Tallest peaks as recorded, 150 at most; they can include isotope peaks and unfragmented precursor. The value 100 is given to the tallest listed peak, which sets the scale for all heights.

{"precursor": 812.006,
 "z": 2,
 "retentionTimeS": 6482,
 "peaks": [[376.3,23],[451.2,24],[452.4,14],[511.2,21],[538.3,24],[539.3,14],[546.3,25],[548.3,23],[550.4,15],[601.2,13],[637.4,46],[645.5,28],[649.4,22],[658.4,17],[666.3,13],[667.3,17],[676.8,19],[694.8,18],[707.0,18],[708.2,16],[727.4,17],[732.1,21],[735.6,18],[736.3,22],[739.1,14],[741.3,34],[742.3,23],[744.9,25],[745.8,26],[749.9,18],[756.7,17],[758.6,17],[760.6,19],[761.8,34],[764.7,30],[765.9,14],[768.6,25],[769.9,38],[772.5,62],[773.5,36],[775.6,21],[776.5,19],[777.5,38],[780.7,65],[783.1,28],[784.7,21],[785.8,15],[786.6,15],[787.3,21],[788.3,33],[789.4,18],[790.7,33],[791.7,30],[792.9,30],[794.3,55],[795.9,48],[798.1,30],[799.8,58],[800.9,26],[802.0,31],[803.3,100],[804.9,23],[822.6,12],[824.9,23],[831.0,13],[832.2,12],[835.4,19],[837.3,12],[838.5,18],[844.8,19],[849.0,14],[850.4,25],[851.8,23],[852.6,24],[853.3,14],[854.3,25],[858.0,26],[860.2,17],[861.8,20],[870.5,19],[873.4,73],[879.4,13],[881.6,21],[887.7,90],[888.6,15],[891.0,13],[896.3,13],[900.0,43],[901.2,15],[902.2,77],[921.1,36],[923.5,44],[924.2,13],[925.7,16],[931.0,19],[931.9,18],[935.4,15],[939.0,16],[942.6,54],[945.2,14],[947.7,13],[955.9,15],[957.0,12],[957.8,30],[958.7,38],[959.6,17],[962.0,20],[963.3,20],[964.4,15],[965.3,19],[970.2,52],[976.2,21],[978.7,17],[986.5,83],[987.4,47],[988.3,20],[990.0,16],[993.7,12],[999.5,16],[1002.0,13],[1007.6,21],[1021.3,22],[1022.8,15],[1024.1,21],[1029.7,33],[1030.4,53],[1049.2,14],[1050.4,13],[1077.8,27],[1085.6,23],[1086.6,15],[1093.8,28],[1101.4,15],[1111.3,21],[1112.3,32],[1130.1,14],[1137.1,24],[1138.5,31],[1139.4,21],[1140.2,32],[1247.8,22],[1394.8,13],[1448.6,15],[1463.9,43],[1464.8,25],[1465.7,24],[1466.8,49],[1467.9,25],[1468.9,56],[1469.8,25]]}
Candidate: [TMTpro]-AGLVQNVVSK[TMTpro] - confident
Modifications: a TMTpro tag on the N-terminus and a TMTpro tag on K10
Formula: C60[13C]14H129N15[15N]4O20
Cleavages seen: 7 of 9
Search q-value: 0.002
Stretches of unproven order: G2-L3, N6-V7
Peak assignments: {"376.3": "b1", "451.2": "y1", "538.3": "y2", "546.3": "b3", "637.4": "y3", "645.5": "b4", "803.3": "precursor-H2O^2+", "850.4": "y5", "870.5": "b6-NH3", "978.7": "y6", "986.5": "b7", "987.4": "b7 M+1", "1077.8": "y7", "1085.6": "b8", "1086.6": "b8 M+1", "1247.8": "y9"}

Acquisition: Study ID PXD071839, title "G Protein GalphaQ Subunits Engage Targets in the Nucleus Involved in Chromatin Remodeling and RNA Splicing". The sample was taken from Homo sapiens. Experimental condition: strain: HEK293A; material: cells; extract: streptavidin pulldown of biotinylated proteins; multiplexed conditions: Galphaq(Q209L)-TurboID, Galphaq(wild type)-TurboID, TurboID-CaaX control. Protein cleavage by trypsin. Setup: Orbitrap Fusion, CID. Fragment m/z values are accurate only to about 0.5.